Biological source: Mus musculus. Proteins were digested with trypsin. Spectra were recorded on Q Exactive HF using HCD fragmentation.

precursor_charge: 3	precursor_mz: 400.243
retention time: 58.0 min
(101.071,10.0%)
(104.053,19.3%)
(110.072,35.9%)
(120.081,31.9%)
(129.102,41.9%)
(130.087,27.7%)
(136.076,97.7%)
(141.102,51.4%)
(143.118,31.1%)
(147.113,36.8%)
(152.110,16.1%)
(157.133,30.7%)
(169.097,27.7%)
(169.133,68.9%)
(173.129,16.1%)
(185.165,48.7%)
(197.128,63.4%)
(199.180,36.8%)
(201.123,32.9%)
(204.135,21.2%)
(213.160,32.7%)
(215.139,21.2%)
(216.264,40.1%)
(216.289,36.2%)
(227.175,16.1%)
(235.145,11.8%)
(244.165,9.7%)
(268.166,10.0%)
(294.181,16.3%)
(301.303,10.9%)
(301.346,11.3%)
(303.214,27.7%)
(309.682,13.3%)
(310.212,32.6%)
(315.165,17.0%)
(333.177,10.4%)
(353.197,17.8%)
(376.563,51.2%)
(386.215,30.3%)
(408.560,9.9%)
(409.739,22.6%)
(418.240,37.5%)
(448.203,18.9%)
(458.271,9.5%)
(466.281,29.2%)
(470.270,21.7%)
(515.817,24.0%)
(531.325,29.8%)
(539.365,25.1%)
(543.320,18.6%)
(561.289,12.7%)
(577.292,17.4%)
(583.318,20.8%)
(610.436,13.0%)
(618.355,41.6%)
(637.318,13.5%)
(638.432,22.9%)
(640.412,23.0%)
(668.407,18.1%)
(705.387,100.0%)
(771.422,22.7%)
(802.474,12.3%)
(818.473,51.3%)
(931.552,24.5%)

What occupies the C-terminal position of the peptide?
K, that is, lysine.

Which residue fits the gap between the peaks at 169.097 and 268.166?
The spacing of 99.069 matches valine (V), whose residue mass is 99.068.

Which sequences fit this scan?
* APVLLSSLDRK (confident)

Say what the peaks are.
y1-H2O at 129.102; y1-NH3 at 130.087; a2 at 141.102; y1 at 147.113; y2^2 at 152.110; b2 at 169.097; b3 at 268.166; y2 at 303.214; y5^2 at 309.682; int(PVL) at 310.212; y6^2 at 353.197; y10^3 at 376.563; y7^2 at 409.739; y3 at 418.240; y8^2 at 466.281; y9^2 at 515.817; y4 at 531.325; y5 at 618.355; y6 at 705.387; y7 at 818.473; y8 at 931.552